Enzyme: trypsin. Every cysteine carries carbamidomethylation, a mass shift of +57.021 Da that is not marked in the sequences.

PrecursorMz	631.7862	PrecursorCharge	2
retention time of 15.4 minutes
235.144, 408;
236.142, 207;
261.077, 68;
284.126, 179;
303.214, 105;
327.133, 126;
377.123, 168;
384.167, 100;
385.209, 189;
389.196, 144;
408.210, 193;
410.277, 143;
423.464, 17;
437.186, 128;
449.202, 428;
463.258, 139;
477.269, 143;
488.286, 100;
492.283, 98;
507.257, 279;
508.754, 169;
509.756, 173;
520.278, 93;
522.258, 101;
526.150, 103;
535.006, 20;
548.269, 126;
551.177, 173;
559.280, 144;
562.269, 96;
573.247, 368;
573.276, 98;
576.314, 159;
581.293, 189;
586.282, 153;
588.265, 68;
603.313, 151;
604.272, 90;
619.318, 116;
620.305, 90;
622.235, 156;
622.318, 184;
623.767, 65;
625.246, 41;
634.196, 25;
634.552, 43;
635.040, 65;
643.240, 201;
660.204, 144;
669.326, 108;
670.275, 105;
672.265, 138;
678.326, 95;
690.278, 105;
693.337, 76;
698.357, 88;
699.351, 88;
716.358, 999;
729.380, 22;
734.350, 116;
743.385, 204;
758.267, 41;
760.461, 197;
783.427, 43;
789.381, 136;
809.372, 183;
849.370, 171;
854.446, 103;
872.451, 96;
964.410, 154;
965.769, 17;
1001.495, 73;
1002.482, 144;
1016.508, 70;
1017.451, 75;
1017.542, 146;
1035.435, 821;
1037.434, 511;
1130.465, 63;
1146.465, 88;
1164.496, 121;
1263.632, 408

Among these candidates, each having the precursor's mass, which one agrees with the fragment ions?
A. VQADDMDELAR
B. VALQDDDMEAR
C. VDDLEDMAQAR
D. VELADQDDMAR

Select A (VQADDMDELAR).

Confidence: almost certain, 99%
Fragment matches:
mz,ion
488.286,y(4)
603.313,y(5)
734.350,y(6)
849.370,y(7)
964.410,y(8)
1035.435,y(9)
586.282,y(5)-NH3
1146.465,y(10)-NH3
573.247,y(10)-H2O(2+)
643.240,b(6)-NH3
758.267,b(7)-NH3
Another precursor seems to contribute: VYEGVPPPYDK/2 at m/z 632.31, with b(4) 449.202, y(4) 522.258, b(5) 548.269, y(6) 716.358, y(8) 872.451, y(9) 1001.495